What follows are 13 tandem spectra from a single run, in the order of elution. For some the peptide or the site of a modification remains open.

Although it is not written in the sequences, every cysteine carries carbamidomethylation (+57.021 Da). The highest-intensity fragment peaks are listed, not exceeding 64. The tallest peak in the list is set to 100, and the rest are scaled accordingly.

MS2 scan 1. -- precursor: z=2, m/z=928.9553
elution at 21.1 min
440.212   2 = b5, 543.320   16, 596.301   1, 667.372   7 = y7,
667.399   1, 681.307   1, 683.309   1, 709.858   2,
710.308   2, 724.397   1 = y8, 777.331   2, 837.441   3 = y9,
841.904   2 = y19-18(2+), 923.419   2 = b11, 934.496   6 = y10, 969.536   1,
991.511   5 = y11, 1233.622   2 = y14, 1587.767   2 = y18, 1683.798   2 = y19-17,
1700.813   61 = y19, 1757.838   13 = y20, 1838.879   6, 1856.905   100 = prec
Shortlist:
  VGP[Oxidation]P[Oxidation]GPSGNAGPP[Oxidation]GPP[Oxidation]GPVGK (0.65)
Neutral mass: 1855.896 Da

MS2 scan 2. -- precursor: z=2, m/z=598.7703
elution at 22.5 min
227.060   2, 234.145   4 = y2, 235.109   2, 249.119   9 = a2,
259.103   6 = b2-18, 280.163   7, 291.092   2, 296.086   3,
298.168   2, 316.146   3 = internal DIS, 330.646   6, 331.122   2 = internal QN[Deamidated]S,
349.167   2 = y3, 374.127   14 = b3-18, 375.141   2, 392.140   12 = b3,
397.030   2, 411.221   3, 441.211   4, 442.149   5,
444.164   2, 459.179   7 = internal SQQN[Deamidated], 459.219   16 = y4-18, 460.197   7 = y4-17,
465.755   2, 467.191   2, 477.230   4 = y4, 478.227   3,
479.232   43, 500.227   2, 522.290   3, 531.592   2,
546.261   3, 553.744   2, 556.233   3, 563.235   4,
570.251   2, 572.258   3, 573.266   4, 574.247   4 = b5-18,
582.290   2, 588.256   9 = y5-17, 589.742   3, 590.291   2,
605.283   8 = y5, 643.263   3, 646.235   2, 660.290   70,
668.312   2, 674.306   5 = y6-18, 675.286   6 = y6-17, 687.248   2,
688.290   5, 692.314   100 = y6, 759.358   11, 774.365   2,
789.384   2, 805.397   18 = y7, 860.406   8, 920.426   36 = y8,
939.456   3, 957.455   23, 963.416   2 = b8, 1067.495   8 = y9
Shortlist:
  EFDISQQN[Deamidated]SK (0.98)
PTMs: deamidation on N8; From protein: Myosin-6 (Myh6, Q02566); Location: 1086-1095; Organism: Mus musculus; Neutral mass: 1195.526 Da

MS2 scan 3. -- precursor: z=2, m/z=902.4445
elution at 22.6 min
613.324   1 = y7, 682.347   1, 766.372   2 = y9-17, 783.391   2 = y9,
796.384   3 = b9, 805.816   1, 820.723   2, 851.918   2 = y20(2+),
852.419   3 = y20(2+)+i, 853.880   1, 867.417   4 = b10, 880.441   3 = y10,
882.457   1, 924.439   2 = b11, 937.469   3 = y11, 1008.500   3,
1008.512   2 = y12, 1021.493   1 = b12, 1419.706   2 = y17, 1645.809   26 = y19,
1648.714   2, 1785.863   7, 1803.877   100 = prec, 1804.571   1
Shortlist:
  TGP[Oxidation]P[Oxidation]GPSGIAGPP[Oxidation]GPP[Oxidation]GAAGK (0.30)
  TGPP[Oxidation]GP[Oxidation]SGIAGPP[Oxidation]GPP[Oxidation]GAAGK (0.05)
Neutral mass: 1802.874 Da

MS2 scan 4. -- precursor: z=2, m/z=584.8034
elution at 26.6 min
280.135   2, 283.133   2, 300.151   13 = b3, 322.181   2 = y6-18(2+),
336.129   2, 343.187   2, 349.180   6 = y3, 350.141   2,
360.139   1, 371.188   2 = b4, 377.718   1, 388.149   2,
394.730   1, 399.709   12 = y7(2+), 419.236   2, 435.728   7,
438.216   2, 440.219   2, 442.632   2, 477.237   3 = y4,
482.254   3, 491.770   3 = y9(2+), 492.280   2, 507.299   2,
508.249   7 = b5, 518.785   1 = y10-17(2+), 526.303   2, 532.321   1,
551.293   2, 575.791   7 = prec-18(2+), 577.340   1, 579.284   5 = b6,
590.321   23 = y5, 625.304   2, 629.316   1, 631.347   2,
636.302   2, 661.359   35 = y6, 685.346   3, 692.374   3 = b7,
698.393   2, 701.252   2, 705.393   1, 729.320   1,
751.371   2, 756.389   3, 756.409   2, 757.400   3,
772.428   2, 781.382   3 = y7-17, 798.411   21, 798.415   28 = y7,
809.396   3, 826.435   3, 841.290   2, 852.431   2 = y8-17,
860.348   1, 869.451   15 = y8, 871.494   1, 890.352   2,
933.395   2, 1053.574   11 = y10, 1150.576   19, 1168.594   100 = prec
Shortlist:
  N[Deamidated]ALAHALQSSR (0.99)
PTMs: deamidation on N1; Neutral mass: 1167.592 Da

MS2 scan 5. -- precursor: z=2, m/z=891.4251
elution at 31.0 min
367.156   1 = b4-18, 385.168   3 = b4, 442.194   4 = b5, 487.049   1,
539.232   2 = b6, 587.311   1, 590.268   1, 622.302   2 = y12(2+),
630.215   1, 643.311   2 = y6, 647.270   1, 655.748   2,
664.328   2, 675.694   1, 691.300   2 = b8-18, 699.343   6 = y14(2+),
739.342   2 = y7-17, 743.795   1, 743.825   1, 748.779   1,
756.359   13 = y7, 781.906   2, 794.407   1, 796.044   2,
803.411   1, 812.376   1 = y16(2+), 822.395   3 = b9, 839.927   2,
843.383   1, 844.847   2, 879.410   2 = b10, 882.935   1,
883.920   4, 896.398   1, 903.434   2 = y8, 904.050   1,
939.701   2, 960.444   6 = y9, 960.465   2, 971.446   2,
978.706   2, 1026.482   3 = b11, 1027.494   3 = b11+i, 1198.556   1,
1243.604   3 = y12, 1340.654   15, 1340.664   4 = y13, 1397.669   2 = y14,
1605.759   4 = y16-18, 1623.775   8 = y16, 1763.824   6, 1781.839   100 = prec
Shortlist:
  TGPEGPP[Oxidation]GLGFP[Oxidation]GP[Oxidation]P[Oxidation]GQR (0.40)
Neutral mass: 1780.836 Da

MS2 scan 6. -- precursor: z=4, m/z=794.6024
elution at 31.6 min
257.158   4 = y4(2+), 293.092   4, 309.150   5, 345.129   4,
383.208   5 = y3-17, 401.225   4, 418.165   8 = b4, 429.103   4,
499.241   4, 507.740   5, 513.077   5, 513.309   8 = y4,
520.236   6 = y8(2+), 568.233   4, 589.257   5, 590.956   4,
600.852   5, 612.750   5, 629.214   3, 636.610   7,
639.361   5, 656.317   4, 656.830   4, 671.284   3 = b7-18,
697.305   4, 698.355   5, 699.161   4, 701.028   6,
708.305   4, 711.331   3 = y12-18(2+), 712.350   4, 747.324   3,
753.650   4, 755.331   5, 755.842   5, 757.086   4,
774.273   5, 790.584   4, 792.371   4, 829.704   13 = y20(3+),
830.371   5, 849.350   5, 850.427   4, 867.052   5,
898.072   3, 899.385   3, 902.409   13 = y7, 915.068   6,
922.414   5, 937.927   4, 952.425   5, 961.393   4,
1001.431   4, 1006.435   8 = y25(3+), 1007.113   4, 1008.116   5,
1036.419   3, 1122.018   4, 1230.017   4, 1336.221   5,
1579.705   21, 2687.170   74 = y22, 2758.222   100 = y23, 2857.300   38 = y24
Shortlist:
  GTCVAAEDQRPIN[Deamidated]YCETGLHNCDIPQR (0.45)
  GTCVAAEDQ[Deamidated]RPINYCETGLHNCDIPQR (0.25)
  GTCVAAEDQRPINYCETGLHNCDIPQR picked at isotope +1 (0.20)
From protein: Nidogen-1 (Nid1, P10493); Location: 746-772; Organism: Mus musculus; Neutral mass: 3174.380 Da

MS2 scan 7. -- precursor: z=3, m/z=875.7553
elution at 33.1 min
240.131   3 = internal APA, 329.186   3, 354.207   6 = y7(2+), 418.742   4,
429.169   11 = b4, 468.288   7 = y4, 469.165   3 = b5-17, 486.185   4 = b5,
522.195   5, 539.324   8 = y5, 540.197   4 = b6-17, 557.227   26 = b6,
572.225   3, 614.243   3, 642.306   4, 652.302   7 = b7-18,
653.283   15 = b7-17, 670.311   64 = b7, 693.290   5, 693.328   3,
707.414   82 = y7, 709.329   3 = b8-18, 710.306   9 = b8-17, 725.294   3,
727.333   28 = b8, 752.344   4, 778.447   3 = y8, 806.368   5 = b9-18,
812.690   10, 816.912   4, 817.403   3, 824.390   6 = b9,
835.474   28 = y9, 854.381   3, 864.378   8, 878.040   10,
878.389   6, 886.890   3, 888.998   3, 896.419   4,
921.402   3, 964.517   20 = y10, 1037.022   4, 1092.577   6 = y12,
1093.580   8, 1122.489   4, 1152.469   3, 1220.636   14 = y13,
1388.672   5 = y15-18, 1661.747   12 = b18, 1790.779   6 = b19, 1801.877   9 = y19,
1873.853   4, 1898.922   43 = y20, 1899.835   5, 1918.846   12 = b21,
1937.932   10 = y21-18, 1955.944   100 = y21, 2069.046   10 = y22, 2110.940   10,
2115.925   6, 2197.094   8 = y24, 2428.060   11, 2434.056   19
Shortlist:
  DGQQGAIGPP[Oxidation]GPQGEQGAEGAPAAPVPR (0.65)
Neutral mass: 2624.244 Da

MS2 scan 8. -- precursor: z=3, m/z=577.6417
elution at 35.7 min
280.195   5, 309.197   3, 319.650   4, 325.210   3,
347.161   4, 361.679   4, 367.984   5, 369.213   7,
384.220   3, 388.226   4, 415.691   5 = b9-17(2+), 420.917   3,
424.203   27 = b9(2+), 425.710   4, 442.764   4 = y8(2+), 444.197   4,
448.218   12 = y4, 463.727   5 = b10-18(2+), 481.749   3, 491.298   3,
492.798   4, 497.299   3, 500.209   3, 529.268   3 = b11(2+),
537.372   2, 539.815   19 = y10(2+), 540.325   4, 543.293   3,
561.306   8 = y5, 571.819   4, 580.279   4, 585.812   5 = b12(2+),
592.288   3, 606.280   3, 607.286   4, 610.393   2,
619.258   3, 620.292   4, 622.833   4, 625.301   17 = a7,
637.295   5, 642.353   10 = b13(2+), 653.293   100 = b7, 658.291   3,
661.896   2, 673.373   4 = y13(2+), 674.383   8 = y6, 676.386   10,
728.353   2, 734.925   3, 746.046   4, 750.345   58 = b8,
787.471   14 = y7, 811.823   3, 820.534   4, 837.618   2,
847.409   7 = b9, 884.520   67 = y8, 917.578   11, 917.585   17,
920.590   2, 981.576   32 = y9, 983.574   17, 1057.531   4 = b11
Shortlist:
  GDRGPP[Oxidation]GPPPLILP[Oxidation]GMK (0.60)
  GDRGPP[Oxidation]GPPPLILPGM[Oxidation]K (0.05)
Neutral mass: 1729.903 Da

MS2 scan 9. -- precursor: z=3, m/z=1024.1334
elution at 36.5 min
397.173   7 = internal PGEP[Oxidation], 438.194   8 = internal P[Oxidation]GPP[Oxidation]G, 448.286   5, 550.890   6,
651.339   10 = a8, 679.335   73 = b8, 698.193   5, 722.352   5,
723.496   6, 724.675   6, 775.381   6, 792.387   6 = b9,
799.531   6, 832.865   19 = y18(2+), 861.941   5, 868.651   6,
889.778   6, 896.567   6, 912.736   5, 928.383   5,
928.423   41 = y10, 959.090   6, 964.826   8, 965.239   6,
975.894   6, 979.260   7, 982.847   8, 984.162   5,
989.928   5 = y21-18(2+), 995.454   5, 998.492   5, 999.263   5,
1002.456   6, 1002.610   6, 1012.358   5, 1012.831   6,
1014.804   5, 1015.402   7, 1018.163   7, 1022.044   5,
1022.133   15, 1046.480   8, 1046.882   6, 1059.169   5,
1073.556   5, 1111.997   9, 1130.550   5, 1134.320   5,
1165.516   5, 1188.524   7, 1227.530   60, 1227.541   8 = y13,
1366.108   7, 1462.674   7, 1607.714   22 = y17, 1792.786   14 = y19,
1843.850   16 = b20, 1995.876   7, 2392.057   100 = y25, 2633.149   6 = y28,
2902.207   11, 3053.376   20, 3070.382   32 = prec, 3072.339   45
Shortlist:
  GLP[Oxidation]GPP[Oxidation]GAP[Oxidation]GPQGFQGPPGEP[Oxidation]GEP[Oxidation]GGSGPMGPR (0.30)
Neutral mass: 3069.378 Da

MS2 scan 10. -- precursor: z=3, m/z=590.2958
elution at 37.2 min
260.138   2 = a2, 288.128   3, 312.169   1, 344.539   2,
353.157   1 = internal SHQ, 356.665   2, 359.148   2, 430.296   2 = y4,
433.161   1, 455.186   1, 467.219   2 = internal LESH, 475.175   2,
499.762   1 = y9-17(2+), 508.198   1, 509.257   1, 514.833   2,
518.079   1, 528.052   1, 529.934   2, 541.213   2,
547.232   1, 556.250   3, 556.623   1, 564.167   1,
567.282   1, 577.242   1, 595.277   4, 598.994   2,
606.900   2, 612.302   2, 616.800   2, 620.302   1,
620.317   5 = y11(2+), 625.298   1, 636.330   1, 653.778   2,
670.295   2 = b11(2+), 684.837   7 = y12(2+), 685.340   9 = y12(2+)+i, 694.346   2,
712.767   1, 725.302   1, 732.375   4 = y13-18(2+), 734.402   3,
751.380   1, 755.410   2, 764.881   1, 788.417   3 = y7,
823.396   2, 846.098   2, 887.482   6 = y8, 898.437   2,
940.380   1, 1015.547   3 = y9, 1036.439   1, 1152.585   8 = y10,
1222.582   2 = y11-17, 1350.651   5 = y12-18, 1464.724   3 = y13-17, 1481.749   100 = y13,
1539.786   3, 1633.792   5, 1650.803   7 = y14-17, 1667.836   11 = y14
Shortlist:
  TWLESHQVENN[Deamidated]GLLK (0.90)
  TWLESHQVEN[Deamidated]NGLLK (0.10)
PTMs: deamidation on N11; From protein: Laminin subunit alpha-3 (Lama3, Q61789); Location: 2005-2019; Organism: Mus musculus; Neutral mass: 1767.866 Da

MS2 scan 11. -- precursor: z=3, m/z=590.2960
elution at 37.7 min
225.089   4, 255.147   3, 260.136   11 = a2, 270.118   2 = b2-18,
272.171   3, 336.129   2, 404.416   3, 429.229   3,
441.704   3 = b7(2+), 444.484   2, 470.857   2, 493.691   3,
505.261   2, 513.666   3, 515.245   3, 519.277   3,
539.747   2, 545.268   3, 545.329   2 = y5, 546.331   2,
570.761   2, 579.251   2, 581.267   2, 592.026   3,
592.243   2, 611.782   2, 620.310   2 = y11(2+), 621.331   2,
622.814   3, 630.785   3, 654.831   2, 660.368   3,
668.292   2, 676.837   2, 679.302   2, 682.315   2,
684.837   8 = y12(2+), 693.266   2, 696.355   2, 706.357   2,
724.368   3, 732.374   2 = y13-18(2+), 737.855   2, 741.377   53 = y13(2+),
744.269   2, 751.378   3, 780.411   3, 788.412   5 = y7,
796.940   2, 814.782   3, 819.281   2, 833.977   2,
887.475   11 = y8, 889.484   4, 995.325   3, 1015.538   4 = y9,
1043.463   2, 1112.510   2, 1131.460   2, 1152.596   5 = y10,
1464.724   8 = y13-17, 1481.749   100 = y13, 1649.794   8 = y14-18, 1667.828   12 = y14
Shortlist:
  TWLESHQVENN[Deamidated]GLLK (0.90)
PTMs: deamidation on N11; From protein: Laminin subunit alpha-3 (Lama3, Q61789); Location: 2005-2019; Organism: Mus musculus; Neutral mass: 1767.866 Da

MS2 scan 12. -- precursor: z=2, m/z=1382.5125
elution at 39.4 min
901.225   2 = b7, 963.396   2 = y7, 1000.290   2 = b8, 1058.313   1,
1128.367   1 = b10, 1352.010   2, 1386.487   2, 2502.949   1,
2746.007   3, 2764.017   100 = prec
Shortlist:
  M[Oxidation]DACCCSVGAAWGTEECEECPLR (0.60)
Neutral mass: 2763.010 Da

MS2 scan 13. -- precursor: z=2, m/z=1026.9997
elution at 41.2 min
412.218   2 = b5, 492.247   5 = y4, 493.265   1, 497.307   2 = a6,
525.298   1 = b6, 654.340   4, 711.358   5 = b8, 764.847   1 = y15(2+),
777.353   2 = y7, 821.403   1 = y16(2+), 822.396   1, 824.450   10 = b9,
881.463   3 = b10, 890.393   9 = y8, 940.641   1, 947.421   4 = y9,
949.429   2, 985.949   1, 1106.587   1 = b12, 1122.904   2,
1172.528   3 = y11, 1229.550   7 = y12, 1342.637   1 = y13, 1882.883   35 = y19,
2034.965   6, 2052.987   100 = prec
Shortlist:
  GLP[Oxidation]GALGEIGPQGP[Oxidation]P[Oxidation]GDP[Oxidation]GFR (0.70)
Neutral mass: 2051.985 Da

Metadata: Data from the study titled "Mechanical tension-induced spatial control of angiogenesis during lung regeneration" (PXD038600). The sample was prepared from Mus musculus. The study asks how altered mechanical forces after unilateral pneumonectomy spatially control blood vessel formation during mouse lung regrowth. Extracellular matrix was isolated from proximal and peripheral lung regions of sham-operated and pneumonectomy-treated mice (three each) and profiled by proteomics. Conditions of this sample: strain: C57BL/6; material: lung; extract: extracellular matrix. The sample was digested using trypsin. Recorded on Q Exactive HF.